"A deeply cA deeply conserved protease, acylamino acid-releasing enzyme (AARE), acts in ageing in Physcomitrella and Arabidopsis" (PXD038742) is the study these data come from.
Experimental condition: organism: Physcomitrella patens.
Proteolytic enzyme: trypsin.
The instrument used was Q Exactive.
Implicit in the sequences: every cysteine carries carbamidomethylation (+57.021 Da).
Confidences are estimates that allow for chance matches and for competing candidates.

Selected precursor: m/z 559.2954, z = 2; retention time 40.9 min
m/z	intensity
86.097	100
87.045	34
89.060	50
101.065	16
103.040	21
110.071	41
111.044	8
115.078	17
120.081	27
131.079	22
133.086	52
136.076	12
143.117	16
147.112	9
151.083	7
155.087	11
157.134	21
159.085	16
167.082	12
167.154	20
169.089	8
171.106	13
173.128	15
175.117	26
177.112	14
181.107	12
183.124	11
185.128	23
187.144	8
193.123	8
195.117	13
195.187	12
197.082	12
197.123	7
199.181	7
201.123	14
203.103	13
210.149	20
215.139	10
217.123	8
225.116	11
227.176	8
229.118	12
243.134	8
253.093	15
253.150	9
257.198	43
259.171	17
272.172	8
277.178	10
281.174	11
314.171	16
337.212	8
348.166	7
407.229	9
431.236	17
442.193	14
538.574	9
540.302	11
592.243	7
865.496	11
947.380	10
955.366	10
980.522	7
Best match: HDLVMLFSR
Reliability: fairly confident
PTMs: none; Calculated monoisotopic mass: 1116.5750 Da; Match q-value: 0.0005; Measured neutral mass: 1116.576 Da
Assignments: 86.10 is Imm-L/I, 110.07 is Imm-H, 120.08 is Imm-F, 175.12 is y1, 253.09 is b2, 348.17 is b3-H2O, 865.50 is y7, 980.52 is y8